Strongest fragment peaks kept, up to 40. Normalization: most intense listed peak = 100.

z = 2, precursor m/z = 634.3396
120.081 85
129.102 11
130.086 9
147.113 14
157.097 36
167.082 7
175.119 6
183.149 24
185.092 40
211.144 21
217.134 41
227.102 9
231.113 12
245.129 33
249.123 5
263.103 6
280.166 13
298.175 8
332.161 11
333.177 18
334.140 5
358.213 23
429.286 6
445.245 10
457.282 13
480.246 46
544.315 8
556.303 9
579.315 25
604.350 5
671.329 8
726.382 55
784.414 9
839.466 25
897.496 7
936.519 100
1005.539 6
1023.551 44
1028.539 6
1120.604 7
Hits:
* FPSPLFVFGEK	firm
Share of listed intensity explained: 89%
Cleavages seen: 9 of 10
Neutral mass: 1266.665 Da
Order taken from the database: G9-E10
Ions assigned:
120.081 85 imm(F)
129.102 11 y1-H2O+
130.086 9 y1-NH3+
147.113 14 y1+
157.097 36 int PS-CO
167.082 7 int PS-H2O
175.119 6 unknown
183.149 24 int PL-CO
185.092 40 int PS
211.144 21 int PL
217.134 41 a2+
227.102 9 unknown
231.113 12 unknown
245.129 33 b2+
249.123 5 unknown
263.103 6 unknown
280.166 13 int SPL-H2O
298.175 8 int SPL
332.161 11 b3+
333.177 18 y3+
334.140 5 int FGE
358.213 23 int PLF
429.286 6 unknown
445.245 10 int SPLF
457.282 13 int PLFV
480.246 46 y4+
544.315 8 unknown
556.303 9 unknown
579.315 25 y5+
604.350 5 int PLFVF
671.329 8 unknown
726.382 55 y6+
784.414 9 unknown
839.466 25 y7+
897.496 7 unknown
936.519 100 y8+
1005.539 6 y9-H2O+
1023.551 44 y9+
1028.539 6 unknown
1120.604 7 y10+

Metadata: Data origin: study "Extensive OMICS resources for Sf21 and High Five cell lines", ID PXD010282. The study covers Spodoptera frugiperda and Trichoplusia ni. Conditions of this sample: strain: Sf21; material: cells; extract: tryptic peptides, high pH reversed-phase prefractionated; method: MaxQuant Andromeda peak list, HCD FTMS. Enzyme used for proteolysis: trypsin. Fragment m/z values are singly charged equivalents where a charge could be assigned, and as recorded otherwise.